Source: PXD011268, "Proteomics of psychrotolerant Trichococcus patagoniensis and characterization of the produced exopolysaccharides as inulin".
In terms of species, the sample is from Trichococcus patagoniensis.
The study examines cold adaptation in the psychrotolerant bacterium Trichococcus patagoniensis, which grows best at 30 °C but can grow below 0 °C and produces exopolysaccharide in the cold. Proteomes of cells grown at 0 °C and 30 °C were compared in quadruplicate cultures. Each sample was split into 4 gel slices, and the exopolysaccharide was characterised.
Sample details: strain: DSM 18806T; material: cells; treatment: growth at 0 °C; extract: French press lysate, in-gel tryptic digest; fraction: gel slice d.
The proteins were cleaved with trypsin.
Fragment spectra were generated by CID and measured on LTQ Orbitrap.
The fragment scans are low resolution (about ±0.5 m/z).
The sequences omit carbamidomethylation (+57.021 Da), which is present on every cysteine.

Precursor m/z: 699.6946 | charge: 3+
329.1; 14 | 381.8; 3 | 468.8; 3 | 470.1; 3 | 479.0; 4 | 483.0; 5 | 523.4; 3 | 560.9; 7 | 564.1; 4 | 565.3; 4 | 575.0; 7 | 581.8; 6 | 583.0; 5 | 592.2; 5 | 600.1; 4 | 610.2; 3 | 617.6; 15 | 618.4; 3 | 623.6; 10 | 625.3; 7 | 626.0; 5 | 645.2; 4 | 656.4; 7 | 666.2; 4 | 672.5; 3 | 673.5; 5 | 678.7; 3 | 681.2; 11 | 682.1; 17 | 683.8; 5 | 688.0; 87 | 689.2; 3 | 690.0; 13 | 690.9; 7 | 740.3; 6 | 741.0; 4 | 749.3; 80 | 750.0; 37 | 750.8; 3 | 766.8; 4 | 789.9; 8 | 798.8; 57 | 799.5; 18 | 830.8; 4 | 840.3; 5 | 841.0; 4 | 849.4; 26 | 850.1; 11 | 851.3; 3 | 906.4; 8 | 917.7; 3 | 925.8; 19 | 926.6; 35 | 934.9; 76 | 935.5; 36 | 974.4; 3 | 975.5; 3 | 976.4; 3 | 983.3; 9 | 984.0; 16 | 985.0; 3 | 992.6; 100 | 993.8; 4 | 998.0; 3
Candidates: {"IDGNTVTFTRPNEEKFTK": 0.99}
Modifications: none
Cleavages seen: 8 of 17
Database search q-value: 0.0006
Taxon: Trichococcus patagoniensis
Order not shown by the fragments: I1-D2, G3-N4, T7-F8, R10-E14, K15-F16, T17-K18
Peaks accounted for:
y4: 523.4
y9++: 575.0
b16+++: 617.6
y10++: 625.3
y11-H2O++: 690.0
y12++: 749.3
y13++: 798.8
y14++: 849.4
b16++ or y16-H2O++: 925.8
y16++: 934.9
y8 or y17++: 992.6